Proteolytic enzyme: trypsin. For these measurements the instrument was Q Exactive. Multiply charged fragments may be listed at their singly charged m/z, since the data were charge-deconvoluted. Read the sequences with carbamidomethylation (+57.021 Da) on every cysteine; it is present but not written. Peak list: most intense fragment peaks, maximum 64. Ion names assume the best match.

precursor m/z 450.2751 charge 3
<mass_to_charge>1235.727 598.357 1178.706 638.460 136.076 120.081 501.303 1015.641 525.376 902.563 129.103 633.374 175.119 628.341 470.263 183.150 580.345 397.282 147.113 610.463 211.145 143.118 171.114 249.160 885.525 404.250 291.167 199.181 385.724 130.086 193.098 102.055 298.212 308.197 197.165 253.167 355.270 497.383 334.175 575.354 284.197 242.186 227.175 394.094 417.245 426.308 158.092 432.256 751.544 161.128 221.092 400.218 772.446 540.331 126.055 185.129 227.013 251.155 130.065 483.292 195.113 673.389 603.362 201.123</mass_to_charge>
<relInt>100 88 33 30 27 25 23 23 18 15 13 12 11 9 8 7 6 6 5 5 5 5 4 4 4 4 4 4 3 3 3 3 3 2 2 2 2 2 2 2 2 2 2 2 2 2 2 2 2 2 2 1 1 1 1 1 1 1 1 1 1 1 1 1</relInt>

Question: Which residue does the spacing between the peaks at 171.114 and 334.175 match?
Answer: Here the gap is 163.061, a match for tyrosine (Y) with its residue mass of 163.063.

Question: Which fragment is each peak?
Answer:
120.081,immonium F
136.076,immonium Y
143.118,a2
158.092,y1-NH3
171.114,b2
175.119,y1
183.150,internal-PL-CO
193.098,internal-GY-CO
199.181,internal-IL-CO
211.145,internal-PL
221.092,internal-GY
227.175,internal-IL
334.175,b3
633.374,y5
772.446,y6-NH3
885.525,y7-NH3
902.563,y7
1015.641,y8
1178.706,y9
1235.727,y10

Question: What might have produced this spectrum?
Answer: LGYILRPLFTR
Est. probability: 99%
Lower-ranked matches: nothing close

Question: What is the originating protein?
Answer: Short-chain dehydrogenase, putative (Tb11.01.1780, Q383S7), residues 287 to 297.

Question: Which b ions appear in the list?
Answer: b2 and b3.

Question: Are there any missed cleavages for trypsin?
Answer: No.